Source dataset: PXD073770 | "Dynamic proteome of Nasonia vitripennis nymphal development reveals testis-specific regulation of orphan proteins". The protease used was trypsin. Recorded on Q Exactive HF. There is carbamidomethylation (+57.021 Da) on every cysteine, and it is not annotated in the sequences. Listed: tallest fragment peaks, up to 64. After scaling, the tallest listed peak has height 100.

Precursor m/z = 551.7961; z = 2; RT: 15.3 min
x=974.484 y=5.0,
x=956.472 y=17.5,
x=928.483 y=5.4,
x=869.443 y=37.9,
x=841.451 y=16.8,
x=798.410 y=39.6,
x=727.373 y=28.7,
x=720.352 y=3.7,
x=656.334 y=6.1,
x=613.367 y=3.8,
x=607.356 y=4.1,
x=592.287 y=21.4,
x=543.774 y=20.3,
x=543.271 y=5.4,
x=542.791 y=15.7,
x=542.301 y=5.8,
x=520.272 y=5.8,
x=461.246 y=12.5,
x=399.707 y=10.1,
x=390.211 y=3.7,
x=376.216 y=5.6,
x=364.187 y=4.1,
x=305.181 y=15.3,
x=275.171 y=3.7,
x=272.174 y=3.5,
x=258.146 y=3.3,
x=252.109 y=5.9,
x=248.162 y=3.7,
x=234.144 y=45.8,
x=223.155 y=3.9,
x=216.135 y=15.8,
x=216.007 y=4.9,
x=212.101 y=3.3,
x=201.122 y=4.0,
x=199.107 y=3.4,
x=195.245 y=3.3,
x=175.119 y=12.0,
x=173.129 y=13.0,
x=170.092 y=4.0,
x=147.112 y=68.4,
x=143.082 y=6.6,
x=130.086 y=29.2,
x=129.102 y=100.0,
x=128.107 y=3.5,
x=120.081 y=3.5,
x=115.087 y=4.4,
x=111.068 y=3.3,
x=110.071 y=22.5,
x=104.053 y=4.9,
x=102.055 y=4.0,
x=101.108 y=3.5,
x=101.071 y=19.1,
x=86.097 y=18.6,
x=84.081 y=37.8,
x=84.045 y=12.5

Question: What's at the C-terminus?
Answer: K = lysine.

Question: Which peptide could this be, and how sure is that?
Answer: AARDELAAASK [99%]

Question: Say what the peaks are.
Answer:
| m/z | ion |
|---|---|
| 84.045 | E-H2O immonium |
| 84.081 | K-NH3 immonium |
| 86.097 | L/I immonium |
| 101.108 | K immonium |
| 102.055 | E immonium |
| 115.087 | a2 |
| 129.102 | y1-H2O |
| 130.086 | y1-NH3 |
| 143.082 | b2 |
| 147.112 | y1 |
| 216.135 | y2-H2O |
| 234.144 | y2 |
| 305.181 | y3 |
| 364.187 | b7++ |
| 376.216 | y4 |
| 399.707 | b8++ |
| 542.791 | parent-H2O++ |
| 656.334 | b6 |
| 727.373 | b7 |
| 798.410 | b8 |
| 841.451 | a9 |
| 869.443 | b9 |
| 928.483 | a10 |
| 956.472 | b10 |

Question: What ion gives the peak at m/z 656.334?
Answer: m/z 656.334 is identified as b6, representing the first 6 residues (AARDEL), charge 1+.

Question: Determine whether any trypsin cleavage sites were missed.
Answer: 1 skipped, after R3.

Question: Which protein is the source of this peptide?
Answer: Myosin heavy chain, non-muscle (A0A7M7PWB7), residues 1677 to 1687 (not unique: other genes encoding it, 3).